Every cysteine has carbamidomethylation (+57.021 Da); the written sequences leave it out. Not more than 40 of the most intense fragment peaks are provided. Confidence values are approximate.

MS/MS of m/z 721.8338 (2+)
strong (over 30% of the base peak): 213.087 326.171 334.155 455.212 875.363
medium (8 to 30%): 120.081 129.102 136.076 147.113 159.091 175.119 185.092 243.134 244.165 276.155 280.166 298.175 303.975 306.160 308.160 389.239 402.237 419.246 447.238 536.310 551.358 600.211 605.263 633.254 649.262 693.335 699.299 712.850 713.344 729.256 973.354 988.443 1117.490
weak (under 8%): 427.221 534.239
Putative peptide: (+26.02)-EGLELPEDEEEK (confidence 90%)
PTMs: an acetaldehyde adduct on the N-terminus; Calculated mass: 1441.6460 Da; Matched intensity: 59%; Backbone bonds with an ion: 8 of 11; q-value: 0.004; Precursor neutral mass: 1441.653 Da
Marked peaks: 147.11: y1, 276.16: y2, 534.24: y4, 649.26: y5, 875.36: y7, 988.44: y8, 1117.49: y9, 213.09: b2, 326.17: b3, 455.21: b4, 129.10: y1-H2O, 308.16: b3-H2O, 185.09: a2, 298.18: a3, 427.22: a4, 243.13: LE internal, 600.21: PEDEE internal, 729.26: PEDEEE internal

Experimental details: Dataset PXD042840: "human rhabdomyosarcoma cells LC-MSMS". Sample species: Homo sapiens. Recorded for this sample: run type: blank. The sample was digested using trypsin. The peptide ions were fragmented by HCD; the mass spectrometer was Q Exactive HF.